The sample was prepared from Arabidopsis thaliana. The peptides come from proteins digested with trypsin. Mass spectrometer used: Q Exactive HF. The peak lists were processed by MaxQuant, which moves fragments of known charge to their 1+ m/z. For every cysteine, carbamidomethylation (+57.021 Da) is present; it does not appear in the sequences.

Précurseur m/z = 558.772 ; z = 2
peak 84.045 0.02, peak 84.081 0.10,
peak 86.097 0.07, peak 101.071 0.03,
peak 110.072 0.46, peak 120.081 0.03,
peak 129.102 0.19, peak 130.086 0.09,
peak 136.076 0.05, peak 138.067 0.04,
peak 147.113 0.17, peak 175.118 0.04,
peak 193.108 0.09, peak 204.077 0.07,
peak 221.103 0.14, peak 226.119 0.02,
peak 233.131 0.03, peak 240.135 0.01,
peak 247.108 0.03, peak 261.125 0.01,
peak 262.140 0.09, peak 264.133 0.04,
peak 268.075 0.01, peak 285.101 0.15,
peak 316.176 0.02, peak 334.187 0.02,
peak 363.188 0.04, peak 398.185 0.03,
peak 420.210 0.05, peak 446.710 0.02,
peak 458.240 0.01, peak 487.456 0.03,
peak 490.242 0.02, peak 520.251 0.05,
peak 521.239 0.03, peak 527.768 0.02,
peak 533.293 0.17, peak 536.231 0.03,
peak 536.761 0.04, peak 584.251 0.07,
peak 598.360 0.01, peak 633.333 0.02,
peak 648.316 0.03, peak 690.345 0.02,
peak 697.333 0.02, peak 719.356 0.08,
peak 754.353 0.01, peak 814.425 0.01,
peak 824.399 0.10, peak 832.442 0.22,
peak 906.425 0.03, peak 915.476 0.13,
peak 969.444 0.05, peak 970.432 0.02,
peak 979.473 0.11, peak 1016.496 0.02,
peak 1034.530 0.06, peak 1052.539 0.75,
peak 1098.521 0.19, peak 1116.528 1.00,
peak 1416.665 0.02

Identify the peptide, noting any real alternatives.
{"HM[Oxidation]LADLGTDK": "99%"}

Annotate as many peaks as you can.
imm(K-NH3) 84.081 | imm(L/I) 86.097 | imm(H) 110.072 | y1-H2O 129.102 | y1-NH3 130.086 | y1 147.113 | b2-CH4SO 221.103 | y2 262.140 | b2 285.101 | b3-CH4SO 334.187 | y3 363.188 | b3 398.185 | y4 420.210 | y9-CH4SO 2+ 458.240 | y9 2+ 490.242 | b5-CH4SO 520.251 | y5 533.293 | b5 584.251 | b6-CH4SO 633.333 | y6 648.316 | b6 697.333 | y7 719.356 | b7 754.353 | y8-H2O 814.425 | y8 832.442 | b9-CH4SO 906.425 | y9-CH4SO 915.476 | b9 970.432 | y9 979.473 | parent 1116.528

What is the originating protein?
Peptidyl-prolyl cis-trans isomerase CYP65 (CYP65, Q9FJX0), residues 205 to 214 (other genes whose proteins hold it: 3).

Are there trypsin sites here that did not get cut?
No site was missed.

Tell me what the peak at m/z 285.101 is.
m/z 285.101 corresponds to b2, i.e. the first 2 residues (HM), charge 1+.

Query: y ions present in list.
y1, y2, y3, y4, y5, y6, y7, y8 and y9.